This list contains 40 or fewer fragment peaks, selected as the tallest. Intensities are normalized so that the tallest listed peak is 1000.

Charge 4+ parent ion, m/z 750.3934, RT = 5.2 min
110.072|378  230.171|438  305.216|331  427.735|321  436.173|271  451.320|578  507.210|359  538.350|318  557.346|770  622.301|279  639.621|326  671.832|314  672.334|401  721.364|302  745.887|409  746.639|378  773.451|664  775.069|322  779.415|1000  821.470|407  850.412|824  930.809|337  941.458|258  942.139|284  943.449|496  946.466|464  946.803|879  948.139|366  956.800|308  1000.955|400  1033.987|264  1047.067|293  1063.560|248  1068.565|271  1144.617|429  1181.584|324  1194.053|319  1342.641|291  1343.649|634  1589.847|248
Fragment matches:
ion	m/z
y1 +K(tmtpro)	451.320
y4++ +DDK(tmtpro)	557.346
y8++	779.415
b7++	622.301
b8 +V	1342.641
b8++	671.832
b9++ +V	721.364
b11++ +EE	850.412
b13++ +AD	943.449
b14++ +D	1000.955
p-H2O++++	745.887
whole tag	305.216
b8++ 13C	672.334
Rank 1: (tmtpro)-YREEEMTVVEEADDDK(tmtpro)K(tmtpro)
Match probability: 90%
Runners-up: -
Formula: C110[13C]21H211N25[15N]6O45S; Calculated monoisotopic mass: 2997.5423 Da; Bonds covered: 7 of 16; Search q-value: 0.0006; Source protein: Beta-catenin-like protein 1 (CTNNBL1, Q8WYA6); Protein positions: 41-57; Observed mass: 2997.544 Da

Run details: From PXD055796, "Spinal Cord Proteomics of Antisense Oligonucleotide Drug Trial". The material is from Homo sapiens. The digestion used trypsin. Acquisition details: instrument Orbitrap Astral, fragmentation HCD.